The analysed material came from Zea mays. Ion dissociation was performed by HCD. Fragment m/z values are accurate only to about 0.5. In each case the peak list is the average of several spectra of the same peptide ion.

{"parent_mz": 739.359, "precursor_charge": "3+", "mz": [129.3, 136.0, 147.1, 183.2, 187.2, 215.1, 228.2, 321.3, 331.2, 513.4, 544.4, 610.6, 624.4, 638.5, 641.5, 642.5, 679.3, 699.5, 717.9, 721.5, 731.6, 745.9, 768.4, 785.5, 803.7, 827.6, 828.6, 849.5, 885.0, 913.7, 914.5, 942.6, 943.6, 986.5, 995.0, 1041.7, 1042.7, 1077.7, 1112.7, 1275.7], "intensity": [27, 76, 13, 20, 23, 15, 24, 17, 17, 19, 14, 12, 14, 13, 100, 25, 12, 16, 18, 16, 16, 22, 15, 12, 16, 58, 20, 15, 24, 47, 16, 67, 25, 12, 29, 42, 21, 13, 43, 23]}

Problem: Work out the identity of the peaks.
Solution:
y6: 641.5
imm. Y: 136.0
y9: 942.6
y8: 827.6
y17++: 913.7
y11: 1112.7
y10: 1041.7
y18++: 995.0
y6 13C: 642.5
y9 13C: 943.6
b3: 228.2
y16++: 885.0
y12: 1275.7
y14++: 745.9
y10 13C: 1042.7
y8 13C: 828.6
y6++: 321.3
y15++: 803.7
y5: 544.4
y6-NH3: 624.4
y12++: 638.5
y1: 147.1

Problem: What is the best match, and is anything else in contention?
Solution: AGVYGYDTNYAVDGEPGALRK (very high)

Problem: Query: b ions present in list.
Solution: b3.